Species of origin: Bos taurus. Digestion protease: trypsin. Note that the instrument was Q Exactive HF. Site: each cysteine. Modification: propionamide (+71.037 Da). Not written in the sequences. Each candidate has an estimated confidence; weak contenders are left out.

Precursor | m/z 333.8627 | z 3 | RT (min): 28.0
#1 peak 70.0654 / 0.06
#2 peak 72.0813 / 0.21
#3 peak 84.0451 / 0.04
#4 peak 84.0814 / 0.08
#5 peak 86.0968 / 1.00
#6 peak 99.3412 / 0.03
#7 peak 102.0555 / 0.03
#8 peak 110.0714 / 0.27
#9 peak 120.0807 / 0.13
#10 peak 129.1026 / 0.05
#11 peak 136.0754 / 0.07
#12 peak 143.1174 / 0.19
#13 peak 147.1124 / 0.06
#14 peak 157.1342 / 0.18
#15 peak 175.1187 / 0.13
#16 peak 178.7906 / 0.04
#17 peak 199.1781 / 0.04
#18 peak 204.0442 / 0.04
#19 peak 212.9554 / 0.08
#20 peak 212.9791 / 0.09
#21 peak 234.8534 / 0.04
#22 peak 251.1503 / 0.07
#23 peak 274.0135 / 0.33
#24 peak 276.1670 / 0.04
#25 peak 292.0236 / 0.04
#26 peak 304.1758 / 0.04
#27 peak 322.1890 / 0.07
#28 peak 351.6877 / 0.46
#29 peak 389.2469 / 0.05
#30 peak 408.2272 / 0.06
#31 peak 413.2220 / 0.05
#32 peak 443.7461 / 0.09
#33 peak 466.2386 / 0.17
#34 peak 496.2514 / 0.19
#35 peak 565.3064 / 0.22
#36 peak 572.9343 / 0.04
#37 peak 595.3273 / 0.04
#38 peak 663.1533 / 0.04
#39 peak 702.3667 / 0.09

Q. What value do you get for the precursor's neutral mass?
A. 998.566 Da, which is the difference m/z − 1.00728 multiplied by 3.

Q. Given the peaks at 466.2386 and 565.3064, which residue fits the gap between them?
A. The interval measures 99.0678 and matches valine (V), residue mass 99.0684.

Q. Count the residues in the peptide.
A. The peptide has 8 residues.

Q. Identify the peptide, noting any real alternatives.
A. LALHVYQR
Conf.: 0.99
Close rivals: none found

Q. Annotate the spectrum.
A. 72.0813 is immonium V, 84.0451 is immonium Q-NH3, 86.0968 is immonium L/I, 110.0714 is immonium H, 136.0754 is immonium Y, 157.1342 is a2, 175.1187 is y1, 251.1503 is int. LH, 351.6877 is y5++, 408.2272 is y6++, 443.7461 is y7++, 466.2386 is y3, 565.3064 is y4, 702.3667 is y5

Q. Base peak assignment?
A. It is immonium L/I at m/z 86.0968: the immonium ion of leucine or isoleucine.

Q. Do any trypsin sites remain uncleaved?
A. There are none.